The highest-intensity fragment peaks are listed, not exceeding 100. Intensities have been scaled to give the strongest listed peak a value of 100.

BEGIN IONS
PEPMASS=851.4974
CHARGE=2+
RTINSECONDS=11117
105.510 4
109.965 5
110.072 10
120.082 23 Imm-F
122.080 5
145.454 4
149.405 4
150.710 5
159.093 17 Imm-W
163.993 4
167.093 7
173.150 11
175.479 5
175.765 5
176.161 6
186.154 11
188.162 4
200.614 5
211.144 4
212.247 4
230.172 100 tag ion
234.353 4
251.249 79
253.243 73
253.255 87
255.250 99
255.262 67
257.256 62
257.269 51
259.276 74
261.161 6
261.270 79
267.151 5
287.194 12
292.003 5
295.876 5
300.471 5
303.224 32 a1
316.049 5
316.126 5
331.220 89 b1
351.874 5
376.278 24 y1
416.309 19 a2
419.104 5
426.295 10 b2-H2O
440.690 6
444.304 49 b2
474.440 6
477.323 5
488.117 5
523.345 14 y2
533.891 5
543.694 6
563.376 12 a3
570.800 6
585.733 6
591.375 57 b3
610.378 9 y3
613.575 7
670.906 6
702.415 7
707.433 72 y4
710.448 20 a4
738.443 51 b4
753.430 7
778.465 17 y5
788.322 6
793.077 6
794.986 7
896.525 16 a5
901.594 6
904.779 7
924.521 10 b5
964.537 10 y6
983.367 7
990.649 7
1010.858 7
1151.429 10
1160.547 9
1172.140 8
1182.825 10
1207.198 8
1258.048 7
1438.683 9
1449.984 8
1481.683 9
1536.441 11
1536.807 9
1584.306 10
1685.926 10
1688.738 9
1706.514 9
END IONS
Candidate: [+229.1629]-TIFFWAPSFK[+229.1629]
Probability: 99%
Lower-ranked matches: n/a
Calculated monoisotopic mass: 1700.9696 Da
Explained intensity: 37%
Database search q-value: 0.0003
Protein match: Mitochondrial pyruvate carrier (MGAL_10B087228, A0A8B6C3D2)
Residues: 32-41
Taxon: Mytilus galloprovincialis
Residues the ladder does not order: none

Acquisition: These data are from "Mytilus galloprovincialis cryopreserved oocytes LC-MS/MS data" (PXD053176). The sample under study is from Mytilus galloprovincialis. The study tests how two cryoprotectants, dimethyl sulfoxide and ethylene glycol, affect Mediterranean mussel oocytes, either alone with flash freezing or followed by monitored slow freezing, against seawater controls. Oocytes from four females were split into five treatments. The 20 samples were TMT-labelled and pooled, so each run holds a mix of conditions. Sample conditions: material: oocytes; multiplexed conditions: seawater control, DMSO 1.5 M, ethylene glycol 1.5 M, each cryoprotectant with flash freezing or monitored slow freezing; fraction: 8. The sample was digested using trypsin. Acquisition was done on LTQ Orbitrap Elite.